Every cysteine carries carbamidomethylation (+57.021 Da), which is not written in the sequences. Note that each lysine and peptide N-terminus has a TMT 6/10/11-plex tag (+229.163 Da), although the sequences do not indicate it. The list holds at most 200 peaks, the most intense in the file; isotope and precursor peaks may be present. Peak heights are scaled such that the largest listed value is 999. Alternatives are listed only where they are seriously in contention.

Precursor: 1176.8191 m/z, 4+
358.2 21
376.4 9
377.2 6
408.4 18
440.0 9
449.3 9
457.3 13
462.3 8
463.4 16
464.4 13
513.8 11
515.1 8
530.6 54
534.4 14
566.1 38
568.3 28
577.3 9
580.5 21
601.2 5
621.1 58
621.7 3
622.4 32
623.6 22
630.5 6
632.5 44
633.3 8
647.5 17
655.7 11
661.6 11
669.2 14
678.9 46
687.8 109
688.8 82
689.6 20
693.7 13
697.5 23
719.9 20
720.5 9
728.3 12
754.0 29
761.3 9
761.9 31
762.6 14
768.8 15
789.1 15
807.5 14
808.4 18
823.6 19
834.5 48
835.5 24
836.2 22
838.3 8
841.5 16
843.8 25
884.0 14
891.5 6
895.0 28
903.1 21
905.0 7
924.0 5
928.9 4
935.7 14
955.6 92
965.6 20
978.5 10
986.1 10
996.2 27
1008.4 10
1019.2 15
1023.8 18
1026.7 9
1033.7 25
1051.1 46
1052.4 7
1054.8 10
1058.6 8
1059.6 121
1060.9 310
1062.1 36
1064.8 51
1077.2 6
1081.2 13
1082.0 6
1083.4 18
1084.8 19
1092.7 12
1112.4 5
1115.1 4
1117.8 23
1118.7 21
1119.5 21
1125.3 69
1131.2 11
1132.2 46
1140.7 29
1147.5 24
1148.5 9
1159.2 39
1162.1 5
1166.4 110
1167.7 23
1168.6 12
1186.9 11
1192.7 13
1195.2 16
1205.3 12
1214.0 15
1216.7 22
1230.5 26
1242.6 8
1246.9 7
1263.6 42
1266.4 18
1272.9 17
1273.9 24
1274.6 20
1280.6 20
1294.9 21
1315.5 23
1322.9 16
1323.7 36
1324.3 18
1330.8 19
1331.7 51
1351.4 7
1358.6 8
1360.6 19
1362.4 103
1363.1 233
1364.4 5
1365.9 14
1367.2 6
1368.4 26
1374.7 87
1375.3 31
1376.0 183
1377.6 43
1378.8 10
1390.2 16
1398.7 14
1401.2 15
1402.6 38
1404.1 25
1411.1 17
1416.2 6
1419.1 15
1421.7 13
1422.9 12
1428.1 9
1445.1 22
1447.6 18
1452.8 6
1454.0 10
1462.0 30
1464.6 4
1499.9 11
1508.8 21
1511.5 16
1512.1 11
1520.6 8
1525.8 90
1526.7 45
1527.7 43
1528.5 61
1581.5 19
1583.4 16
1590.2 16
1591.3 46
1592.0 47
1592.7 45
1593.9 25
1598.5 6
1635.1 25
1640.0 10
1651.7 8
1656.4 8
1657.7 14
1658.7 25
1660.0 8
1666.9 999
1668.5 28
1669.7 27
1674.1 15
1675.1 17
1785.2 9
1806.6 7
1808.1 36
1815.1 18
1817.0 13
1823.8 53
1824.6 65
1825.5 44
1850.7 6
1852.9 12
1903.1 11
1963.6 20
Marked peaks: 358.2 (y1-H2O) | 687.8 (y11++) | 834.5 (y6) | 835.5 (y6 iso1) | 955.6 (b14++) | 1059.6 (y8) | 1060.9 (y28+++) | 1166.4 (b8) | 1216.7 (b20++) | 1263.6 (b9) | 1374.7 (y11) | 1525.8 (b11) | 1526.7 (b11 iso1) | 1666.9 (y13-H2O)
What it could be:
  AFDEDEDDPYVPMRPGVATPLVSSSDYM(ox)PM(ox)APQNVSASK (possible, 60%)
  AFDEDEDDPYVPM(ox)RPGVATPLVSSSDYMPM(ox)APQNVSASK (unlikely, 25%)
  none of these (unlikely, 15%)
Positional isomers that this scan does not fully resolve.
Protein: Insulin receptor substrate 4 (IRS4, O14654)
Precursor neutral mass: 4703.247 Da

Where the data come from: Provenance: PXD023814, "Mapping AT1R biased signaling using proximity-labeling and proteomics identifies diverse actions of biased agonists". The sample was obtained from Homo sapiens. Sample details: material: cells (streptavidin-enriched proximity-labeled proteins); genotype: doxycycline-inducible AT1R-APEX overexpression; extract: biotin-streptavidin enrichment; method: TMT multiplexed labeling, Orbitrap. The peptides come from proteins digested with trypsin. Precursor fragmentation: CID. Expect fragment mass errors of up to 0.5 m/z.